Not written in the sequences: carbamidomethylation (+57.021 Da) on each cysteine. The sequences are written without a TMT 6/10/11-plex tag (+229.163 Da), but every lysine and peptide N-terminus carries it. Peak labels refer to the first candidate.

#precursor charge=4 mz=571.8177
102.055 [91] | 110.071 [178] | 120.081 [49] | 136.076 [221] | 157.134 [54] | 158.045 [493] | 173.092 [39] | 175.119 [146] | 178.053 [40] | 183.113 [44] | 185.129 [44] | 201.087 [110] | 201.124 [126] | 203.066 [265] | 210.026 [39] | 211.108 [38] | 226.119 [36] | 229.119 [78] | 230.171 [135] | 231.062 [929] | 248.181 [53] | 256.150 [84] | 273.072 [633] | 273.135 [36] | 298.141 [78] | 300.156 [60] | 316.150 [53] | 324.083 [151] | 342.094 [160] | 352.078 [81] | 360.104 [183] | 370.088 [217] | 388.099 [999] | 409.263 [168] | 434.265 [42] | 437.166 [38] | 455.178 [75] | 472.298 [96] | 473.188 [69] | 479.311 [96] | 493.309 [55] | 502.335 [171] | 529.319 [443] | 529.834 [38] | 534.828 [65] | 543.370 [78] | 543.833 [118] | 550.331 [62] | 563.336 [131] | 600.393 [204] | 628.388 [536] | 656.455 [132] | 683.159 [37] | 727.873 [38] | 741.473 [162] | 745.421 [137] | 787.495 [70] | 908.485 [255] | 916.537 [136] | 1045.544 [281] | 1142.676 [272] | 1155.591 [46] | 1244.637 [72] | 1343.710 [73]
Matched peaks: 175.12 [y1+], 502.34 [y4+], 745.42 [y6+], 908.49 [y7+], 1045.54 [y8+], 1244.64 [y10+], 1343.71 [y11+], 472.30 [b2+], 529.32 [b3+], 628.39 [b4+], 741.47 [b5+], 1155.59 [y9-H2O+], 727.87 [y12-H2O++], 600.39 [a4+], 300.16 [int. AEV], 102.06 [Imm-E], 110.07 [Imm-H], 136.08 [Imm-Y], 230.17 [cleaved tag]
Sequences that fit:
1) LEGVLAEVAQHYQDTLIR	near certain
Modifications: only the fixed ones
Theoretical neutral mass: 2283.2426 Da
Precursor error: -0.4 ppm
Protein match: Ras GTPase-activating-like protein IQGAP1 (IQGAP1, P46940)
Species: Homo sapiens

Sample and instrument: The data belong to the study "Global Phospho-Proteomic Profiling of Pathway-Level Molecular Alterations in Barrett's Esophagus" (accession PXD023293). The sample comes from Homo sapiens. For digestion, trypsin was used. For these measurements the instrument was Q Exactive HF-X. Fragments with a clear isotope pattern were recalculated as singly charged ions.